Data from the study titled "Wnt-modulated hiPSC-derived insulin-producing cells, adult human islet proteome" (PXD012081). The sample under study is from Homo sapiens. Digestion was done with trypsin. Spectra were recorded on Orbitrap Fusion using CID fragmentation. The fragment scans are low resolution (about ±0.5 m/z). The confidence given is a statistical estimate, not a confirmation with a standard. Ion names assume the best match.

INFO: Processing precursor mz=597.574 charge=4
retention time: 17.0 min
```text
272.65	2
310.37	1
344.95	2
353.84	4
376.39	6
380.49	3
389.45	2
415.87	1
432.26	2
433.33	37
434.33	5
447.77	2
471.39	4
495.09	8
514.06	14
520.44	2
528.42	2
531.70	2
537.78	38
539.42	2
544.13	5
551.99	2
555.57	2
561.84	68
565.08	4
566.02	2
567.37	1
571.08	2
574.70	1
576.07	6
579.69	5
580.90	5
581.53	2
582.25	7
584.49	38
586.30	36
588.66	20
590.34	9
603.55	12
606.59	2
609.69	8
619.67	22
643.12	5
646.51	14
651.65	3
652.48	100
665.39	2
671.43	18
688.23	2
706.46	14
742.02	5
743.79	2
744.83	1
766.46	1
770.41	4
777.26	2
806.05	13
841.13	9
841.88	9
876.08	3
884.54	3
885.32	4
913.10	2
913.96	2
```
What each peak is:
376.39	y1
433.33	y2
434.33	y2 isotope
514.06	b11^3
537.78	b12^3
588.66	y11^2
590.34	b14^3
619.67	y4
652.48	b16^3
706.46	y5 or b9^2
742.02	b10^2
806.05	b12^2
841.88	b13^2
Proposed peptides: {"(tmt)-THEGAK(tmt)EEAAGAASGEGK(tmt)": "99%"}
Modifications: a TMT 6/10/11-plex tag on the N-terminus, a TMT 6/10/11-plex tag on K6 and a TMT 6/10/11-plex tag on K18 | Molecular formula: C92[13C]12H170N25[15N]3O35 | Monoisotopic mass: 2386.2697 Da | Intensity explained: 47% | Species: Homo sapiens | Residues the ladder does not order: T1-E7, E8-A10, G15-E16